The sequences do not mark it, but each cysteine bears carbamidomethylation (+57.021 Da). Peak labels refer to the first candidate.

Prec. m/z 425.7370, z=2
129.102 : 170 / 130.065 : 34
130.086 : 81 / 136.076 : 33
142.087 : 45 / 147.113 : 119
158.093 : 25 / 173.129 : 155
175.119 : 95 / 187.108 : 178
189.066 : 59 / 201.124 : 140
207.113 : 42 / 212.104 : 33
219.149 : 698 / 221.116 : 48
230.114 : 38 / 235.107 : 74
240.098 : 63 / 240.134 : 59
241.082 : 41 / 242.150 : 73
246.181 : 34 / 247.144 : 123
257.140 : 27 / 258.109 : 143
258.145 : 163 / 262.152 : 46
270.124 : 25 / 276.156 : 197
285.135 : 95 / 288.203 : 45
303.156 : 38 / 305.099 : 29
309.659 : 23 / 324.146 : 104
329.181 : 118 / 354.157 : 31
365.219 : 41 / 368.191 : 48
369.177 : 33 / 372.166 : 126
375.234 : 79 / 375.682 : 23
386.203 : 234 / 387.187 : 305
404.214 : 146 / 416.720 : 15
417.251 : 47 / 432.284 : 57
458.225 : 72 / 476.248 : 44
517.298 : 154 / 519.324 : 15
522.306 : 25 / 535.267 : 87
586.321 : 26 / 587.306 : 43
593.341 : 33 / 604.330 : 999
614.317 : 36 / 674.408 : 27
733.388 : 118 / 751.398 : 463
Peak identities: 129.102 y1-H2O+; 130.086 y1-NH3+; 147.113 y1+; 173.129 internal SL-CO; 201.124 internal SL; 207.113 internal FS-CO; 219.149 a2+; 230.114 internal QE-CO; 235.107 internal FS; 240.098 internal QE-H2O; 242.150 internal LQ; 247.144 b2+; 258.109 internal QE; 258.145 y2-H2O+; 276.156 y2+; 329.181 internal SLQ; 386.203 y3-H2O+; 387.187 y3-NH3+; 404.214 y3+; 458.225 internal SLQE; 476.248 internal FSLQ; 517.298 y4+; 586.321 y5-H2O+; 587.306 y5-NH3+; 604.330 y5+; 733.388 y6-H2O+; 751.398 y6+
ID: VFSLQEK - 99%
Modifications: none
Monoisotopic mass: 849.4596 Da
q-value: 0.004
Precursor neutral mass: 849.459 Da

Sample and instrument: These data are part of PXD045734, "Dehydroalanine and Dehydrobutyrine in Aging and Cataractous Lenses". Derived from Homo sapiens. Experimental condition: material: lens fiber cells; extract: urea-insoluble fraction. The proteins were cleaved with trypsin. The peptide ions were fragmented by HCD; the mass spectrometer was Q Exactive.